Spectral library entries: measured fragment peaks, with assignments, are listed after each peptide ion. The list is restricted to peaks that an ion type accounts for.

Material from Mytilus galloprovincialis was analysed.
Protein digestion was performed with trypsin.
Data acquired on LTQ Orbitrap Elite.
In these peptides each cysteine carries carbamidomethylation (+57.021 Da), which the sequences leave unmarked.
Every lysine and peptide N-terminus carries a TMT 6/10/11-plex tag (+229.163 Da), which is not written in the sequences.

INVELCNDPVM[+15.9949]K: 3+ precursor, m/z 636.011
102.05,797 [immonium E] 133.04,1597 [immonium C(cam)] 169.13,973 [internal PV-CO] 197.13,471 [internal PV] 230.17,3477 [whole tag]
275.08,426 [internal CN] 315.26,468 [a1+] 343.25,1143 [b1+] 376.28,2637 [y1+] 390.11,510 [internal CND]
457.30,2712 [b2+] 459.31,3674 [y2-CH4SO+] 523.31,3208 [y2+] 528.37,1608 [a3+] 556.37,3525 [b3+]
558.38,2198 [y3-CH4SO+] 622.38,739 [y3+] 655.43,4312 [y4-CH4SO+] 685.41,10000 [b4+] 719.43,2280 [y4+]
770.50,508 [a5+] 773.39,890 [y11-H2O++] 798.49,2930 [b5+] 1170.56,583 [b8-NH3+] 1187.60,1383 [b8+]
Match confidence: near certain

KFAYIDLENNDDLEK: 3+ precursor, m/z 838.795
120.08,792 [immonium F] 136.08,810 [immonium Y] 230.17,6590 [whole tag] 376.28,4304 [y1+] 403.27,321 [b3++]
484.80,394 [b4++] 505.32,4102 [y2+] 559.43,346 [a1+] 587.43,1355 [b1+] 618.40,3649 [y3+]
733.43,3337 [y4+] 734.49,569 [b2+] 777.54,559 [a3+] 805.53,2315 [b3+] 848.46,2032 [y5+]
940.60,1804 [a4+] 945.47,460 [y6-NH3+] 962.50,1972 [y6+] 968.60,2702 [b4+] 1059.51,884 [y7-NH3+]
1076.54,1914 [y7+] 1081.68,883 [b5+] 1196.71,10000 [b6+] 1205.57,1142 [y8+] 1318.67,1142 [y9+]
1416.66,391 [y10-NH3+] 1438.83,988 [b8+]
Match confidence: near certain

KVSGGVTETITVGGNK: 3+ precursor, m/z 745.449
230.17,4478 [whole tag] 231.10,413 [internal TE] 376.28,1289 [y1+] 490.32,856 [y2+] 547.34,1724 [y3+]
587.43,923 [b1+] 604.36,10000 [y4+] 608.87,309 [b8++] 686.50,389 [b2+] 703.43,4792 [y5+]
804.48,8008 [y6+] 859.58,338 [a5+] 887.57,1754 [b5+] 917.56,2136 [y7+] 958.65,2366 [a6+]
986.64,1475 [b6+] 1018.61,1838 [y8+] 1087.68,427 [b7+] 1147.65,304 [y9+] 1188.74,724 [a8+]
1216.73,2089 [b8+] 1299.76,616 [b9-H2O+] 1317.78,3025 [b9+] 1430.86,439 [b10+]
Match confidence: near certain